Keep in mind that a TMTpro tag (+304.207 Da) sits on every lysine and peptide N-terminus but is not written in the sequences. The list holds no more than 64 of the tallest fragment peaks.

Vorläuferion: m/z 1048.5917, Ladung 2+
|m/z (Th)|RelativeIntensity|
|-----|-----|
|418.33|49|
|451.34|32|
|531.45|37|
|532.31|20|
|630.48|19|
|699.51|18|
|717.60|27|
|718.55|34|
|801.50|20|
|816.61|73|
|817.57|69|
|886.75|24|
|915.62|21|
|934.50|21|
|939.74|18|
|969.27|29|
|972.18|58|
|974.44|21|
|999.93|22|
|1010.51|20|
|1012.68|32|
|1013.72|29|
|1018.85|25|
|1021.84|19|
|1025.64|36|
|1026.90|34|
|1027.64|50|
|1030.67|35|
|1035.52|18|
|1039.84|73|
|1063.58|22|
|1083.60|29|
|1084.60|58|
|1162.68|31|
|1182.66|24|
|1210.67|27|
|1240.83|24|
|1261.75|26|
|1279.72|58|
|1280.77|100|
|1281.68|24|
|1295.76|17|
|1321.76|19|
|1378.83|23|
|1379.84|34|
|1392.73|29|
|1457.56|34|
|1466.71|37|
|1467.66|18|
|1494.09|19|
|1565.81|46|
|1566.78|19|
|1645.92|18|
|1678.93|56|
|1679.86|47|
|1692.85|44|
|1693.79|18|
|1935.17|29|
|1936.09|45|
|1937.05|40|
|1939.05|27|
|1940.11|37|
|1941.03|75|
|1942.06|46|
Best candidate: ILVQQFEVQLQQYR
Confidence: 99%
Monoisotopic mass: 2095.1751 Da
Intensity explained: 26%
Cleavages seen: 7 of 13
From protein: Nucleoporin p58/p45 (NUP58, Q9BVL2)
Protein positions: 348-361
Neutral mass: 2095.169 Da
Order not fixed by the main ion series: Q9-R14
Assignments: y7 at 934.50 | y8 at 1063.58 | y9 at 1210.67 | y11 at 1466.71 | y12 at 1565.81 | y13 at 1678.93 | b1 at 418.33 | b2 at 531.45 | b3 at 630.48 | b5 at 886.75 | b7 at 1162.68 | b8 at 1261.75 | y10-NH3 at 1321.76 | parent-H2O^2 at 1039.84 | y11 M+1 at 1467.66 | y12 M+1 at 1566.78 | y13 M+1 at 1679.86

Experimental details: The sample under study is from Homo sapiens. Conditions of this sample: strain: HEK293T; material: cultured cells; extract: AHA-labelled newly synthesized proteins, streptavidin enrichment. Protease for the digest: trypsin. These are CID spectra acquired on Orbitrap Fusion Lumos. Low-resolution MS/MS; allow 0.5 m/z on fragment masses.